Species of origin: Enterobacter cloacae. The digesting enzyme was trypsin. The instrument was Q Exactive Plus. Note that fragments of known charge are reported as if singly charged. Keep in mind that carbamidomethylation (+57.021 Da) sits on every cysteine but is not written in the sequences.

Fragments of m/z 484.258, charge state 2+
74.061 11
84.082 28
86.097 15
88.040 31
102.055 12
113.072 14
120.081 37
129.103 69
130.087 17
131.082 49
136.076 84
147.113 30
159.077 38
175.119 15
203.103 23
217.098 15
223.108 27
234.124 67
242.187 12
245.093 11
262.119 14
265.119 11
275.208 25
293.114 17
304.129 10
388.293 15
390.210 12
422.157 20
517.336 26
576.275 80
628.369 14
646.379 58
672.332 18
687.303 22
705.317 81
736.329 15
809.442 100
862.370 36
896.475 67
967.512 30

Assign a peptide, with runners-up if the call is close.
ASYEEIKK (99%)

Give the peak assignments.
809.442 [y6]; 136.076 [imm(Y)]; 129.103 [y1-H2O]; 896.475 [y7]; 646.379 [y5]; 131.082 [a2]; 159.077 [b2]; 967.512 [precursor]; 147.113 [y1]; 84.082 [imm(K-NH3)]; 517.336 [y4]; 275.208 [y2]; 422.157 [YEE internal]; 130.087 [y1-NH3]; 293.114 [YE internal]; 86.097 [imm(L/I)]; 388.293 [y3]; 628.369 [y5-H2O]; 102.055 [imm(E)]; 242.187 [IK internal]; 265.119 [YE-CO internal]; 304.129 [b3-H2O]

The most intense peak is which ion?
The ion y6 accounts for m/z 809.442: the last 6 residues (YEEIKK), charge 1+.

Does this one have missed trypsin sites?
Number missed: 1, directly after K7.

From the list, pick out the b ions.
b2.

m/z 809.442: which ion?
Ion: y6. m/z: 809.442. Corresponds to the last 6 residues (YEEIKK), charge 1+.